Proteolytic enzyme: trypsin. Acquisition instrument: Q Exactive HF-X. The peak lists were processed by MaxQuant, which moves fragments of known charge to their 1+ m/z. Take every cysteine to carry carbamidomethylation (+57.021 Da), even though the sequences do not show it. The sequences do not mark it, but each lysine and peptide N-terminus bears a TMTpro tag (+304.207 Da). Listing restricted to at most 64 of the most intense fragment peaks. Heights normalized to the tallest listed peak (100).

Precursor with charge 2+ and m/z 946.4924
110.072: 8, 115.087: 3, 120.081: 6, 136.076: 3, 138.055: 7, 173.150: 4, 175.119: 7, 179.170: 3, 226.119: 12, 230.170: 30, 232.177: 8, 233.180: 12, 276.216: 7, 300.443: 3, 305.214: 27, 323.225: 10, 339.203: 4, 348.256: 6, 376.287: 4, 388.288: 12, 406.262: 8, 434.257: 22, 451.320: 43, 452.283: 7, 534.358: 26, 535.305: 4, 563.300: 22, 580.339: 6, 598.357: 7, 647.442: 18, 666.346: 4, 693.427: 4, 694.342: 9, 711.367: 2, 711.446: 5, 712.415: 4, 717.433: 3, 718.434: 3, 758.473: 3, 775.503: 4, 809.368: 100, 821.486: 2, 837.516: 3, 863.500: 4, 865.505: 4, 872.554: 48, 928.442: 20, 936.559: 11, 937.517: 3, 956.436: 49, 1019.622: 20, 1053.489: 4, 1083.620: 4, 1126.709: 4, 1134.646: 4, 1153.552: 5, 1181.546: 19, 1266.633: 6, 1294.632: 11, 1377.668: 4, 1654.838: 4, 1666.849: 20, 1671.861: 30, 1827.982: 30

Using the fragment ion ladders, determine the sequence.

The 2+ precursor at m/z 946.4924 corresponds to a neutral mass of 1890.970 Da.

y series, C-terminal residue first, counted from water plus a proton (19.018):
y1 451.320: +432.302 = K(+304.21)
y2 598.357: +147.037 = M(+15.99)
y3 711.446: +113.089 = L/I
y5 936.559: +225.113 = possibly P + Q
y6 1083.620: +147.061 = F
The last y ion falls 808.36 short of MH+, which corresponds to a stretch of undetermined residues

Take a proton (1.007) as the start and read the b series from the N-terminus:
b1 434.257: +433.250 = E with the terminal +304.21
b2 563.300: +129.043 = E
b3 694.342: +131.042 = M
b4 809.368: +115.026 = D
b5 956.436: +147.068 = F
b6 1053.489: +97.053 = P
b7 1181.546: +128.057 = Q
b8 1294.632: +113.086 = L/I
Last b ion to MH+ minus water: 579.33 = possibly K(+304.21) + M(+15.99)

With a calculated mass of 1890.972 Da, EEMDFPQLM[+15.9949]K is the matched peptide. Note that the steps do not separate L from I.

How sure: high
Fragment matches: 120.08 is imm F, 226.12 is internal PQ, 305.21 is tag ion, 339.20 is internal PQL, 406.26 is a1, 434.26 is b1, 451.32 is y1, 534.36 is y2-CH4SO, 535.31 is a2, 563.30 is b2, 598.36 is y2, 647.44 is y3-CH4SO, 666.35 is a3, 693.43 is y3-H2O, 694.34 is b3, 711.45 is y3, 775.50 is y4-CH4SO, 809.37 is b4, 821.49 is y4-H2O, 872.55 is y5-CH4SO, 928.44 is a5, 936.56 is y5, 956.44 is b5, 1019.62 is y6-CH4SO, 1053.49 is b6, 1083.62 is y6, 1134.65 is y7-CH4SO, 1153.55 is a7, 1181.55 is b7, 1266.63 is a8, 1294.63 is b8, 1377.67 is b9-CH4SO